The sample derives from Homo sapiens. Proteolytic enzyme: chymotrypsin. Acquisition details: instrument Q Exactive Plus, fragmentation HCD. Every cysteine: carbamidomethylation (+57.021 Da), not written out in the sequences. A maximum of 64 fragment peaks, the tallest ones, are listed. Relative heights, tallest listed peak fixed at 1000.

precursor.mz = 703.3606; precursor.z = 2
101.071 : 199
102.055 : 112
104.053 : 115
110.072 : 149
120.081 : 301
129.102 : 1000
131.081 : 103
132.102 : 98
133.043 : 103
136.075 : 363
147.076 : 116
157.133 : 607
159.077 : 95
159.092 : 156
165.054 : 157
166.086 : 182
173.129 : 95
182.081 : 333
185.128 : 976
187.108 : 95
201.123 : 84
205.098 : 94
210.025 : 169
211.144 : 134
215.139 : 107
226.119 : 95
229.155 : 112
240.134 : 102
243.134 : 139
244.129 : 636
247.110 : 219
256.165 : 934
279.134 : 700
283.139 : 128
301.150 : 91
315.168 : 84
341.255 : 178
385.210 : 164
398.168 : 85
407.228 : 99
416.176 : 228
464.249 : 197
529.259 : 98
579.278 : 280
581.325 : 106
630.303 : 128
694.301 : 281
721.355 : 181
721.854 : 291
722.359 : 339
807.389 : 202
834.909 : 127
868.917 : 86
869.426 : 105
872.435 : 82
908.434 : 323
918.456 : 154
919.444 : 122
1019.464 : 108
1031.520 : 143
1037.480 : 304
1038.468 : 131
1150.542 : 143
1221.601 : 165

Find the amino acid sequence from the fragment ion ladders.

Taking the precursor at m/z 703.3606 with its charge of 2+, we get a neutral mass of 1404.707 Da.

The y series goes from the C-terminus, and its starting value is water plus a proton (19.018):
y1 182.081: +163.063 = Y
y2 279.134: +97.053 = P
y3 407.228: +128.094 = K
y4 464.249: +57.021 = G
y5 579.278: +115.029 = maybe D
y6 694.301: +115.023 = D
y7 807.389: +113.088 = L/I
y8 908.434: +101.045 = T
y9 1037.480: +129.046 = E
y11 1221.601: +184.121 = a gap consistent with A + L/I
Whole peptide (MH+) minus the last y ion: 184.11 = a gap consistent with A + L/I

Take a proton (1.007) as the start and read the b series from the N-terminus:
b2 185.128: +184.121 = a gap consistent with A + L/I
b3 256.165: +71.037 = A

Given the precursor mass, the b ion at 256.165 and the y ion at 1037.480 break bonds that are 113.08 apart: L/I

These steps get as far as <gap 184.121>ALETLD<gap 115.029>GKPY, leaving the gaps open. Any L could be I.

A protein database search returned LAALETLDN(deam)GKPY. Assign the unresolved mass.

- LA: calculated 184.121, observed 184.121
- N(deam): calculated 115.027, observed 115.029
The whole peptide comes to 1404.714 Da, against 1404.707 measured.

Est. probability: 0.99
What each peak is: 102.055 immonium E; 136.075 immonium Y; 157.133 a2; 182.081 y1; 185.128 b2; 215.139 int(TL); 243.134 int(LE); 256.165 b3; 279.134 y2; 301.150 int(N(deam)GK); 385.210 int(AALE); 407.228 y3; 416.176 int(DN(deam)GK); 464.249 y4; 579.278 y5; 581.325 b6-H2O; 694.301 y6; 807.389 y7; 908.434 y8; 1019.464 y9-H2O; 1037.480 y9; 1221.601 y11